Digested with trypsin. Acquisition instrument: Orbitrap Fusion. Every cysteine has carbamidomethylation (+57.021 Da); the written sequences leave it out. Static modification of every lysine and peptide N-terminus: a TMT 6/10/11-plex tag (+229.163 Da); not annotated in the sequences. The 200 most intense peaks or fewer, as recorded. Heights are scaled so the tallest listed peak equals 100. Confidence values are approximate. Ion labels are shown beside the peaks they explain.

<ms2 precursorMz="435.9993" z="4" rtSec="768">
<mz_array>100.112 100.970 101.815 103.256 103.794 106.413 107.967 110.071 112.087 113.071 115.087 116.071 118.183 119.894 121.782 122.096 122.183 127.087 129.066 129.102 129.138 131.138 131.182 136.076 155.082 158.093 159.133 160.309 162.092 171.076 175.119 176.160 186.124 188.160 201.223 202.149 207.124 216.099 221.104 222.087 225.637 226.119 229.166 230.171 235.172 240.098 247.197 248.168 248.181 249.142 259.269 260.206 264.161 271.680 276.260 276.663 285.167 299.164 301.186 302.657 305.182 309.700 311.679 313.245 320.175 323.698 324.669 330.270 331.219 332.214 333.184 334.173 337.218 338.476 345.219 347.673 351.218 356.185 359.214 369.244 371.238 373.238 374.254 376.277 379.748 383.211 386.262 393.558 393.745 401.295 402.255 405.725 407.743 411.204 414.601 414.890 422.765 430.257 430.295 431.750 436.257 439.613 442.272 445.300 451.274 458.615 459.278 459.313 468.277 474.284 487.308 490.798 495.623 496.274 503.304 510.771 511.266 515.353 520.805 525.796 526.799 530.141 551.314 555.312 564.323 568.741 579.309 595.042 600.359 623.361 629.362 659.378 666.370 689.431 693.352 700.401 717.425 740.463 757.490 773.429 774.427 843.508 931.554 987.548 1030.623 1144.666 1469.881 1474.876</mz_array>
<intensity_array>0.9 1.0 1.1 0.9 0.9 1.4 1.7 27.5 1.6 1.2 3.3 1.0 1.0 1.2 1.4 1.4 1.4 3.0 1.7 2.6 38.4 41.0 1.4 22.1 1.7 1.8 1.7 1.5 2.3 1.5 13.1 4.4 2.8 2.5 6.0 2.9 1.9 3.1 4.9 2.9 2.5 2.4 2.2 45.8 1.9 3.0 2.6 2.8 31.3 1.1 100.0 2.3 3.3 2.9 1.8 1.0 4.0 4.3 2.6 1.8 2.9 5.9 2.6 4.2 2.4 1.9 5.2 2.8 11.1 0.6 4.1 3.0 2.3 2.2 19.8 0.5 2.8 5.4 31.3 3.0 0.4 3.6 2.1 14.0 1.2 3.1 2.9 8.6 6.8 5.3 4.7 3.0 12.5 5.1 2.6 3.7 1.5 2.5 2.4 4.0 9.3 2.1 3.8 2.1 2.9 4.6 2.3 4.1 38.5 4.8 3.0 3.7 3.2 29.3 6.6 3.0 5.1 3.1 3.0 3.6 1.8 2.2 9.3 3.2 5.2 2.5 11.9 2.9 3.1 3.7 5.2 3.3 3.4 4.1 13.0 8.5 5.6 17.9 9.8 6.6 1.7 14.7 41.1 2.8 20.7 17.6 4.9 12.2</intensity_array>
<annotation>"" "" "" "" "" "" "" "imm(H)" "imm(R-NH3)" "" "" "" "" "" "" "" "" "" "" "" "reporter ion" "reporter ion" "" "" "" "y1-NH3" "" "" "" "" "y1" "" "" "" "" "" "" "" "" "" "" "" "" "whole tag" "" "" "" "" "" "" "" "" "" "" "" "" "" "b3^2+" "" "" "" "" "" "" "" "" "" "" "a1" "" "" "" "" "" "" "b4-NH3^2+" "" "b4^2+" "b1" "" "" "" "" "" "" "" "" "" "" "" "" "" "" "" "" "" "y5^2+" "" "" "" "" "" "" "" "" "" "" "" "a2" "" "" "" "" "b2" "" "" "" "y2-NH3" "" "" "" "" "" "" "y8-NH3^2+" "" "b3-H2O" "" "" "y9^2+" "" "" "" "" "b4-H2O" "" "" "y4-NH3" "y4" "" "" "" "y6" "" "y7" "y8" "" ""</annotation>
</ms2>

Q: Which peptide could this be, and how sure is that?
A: EHTNVSSPQKR
Estimated confidence: confident, 99%

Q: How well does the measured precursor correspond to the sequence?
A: That is an error of -0.2 ppm, since the calculated m/z is 435.9994.

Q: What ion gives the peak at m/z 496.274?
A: Peak at m/z 496.274, assigned b2: the first 2 residues (EH), charge 1+.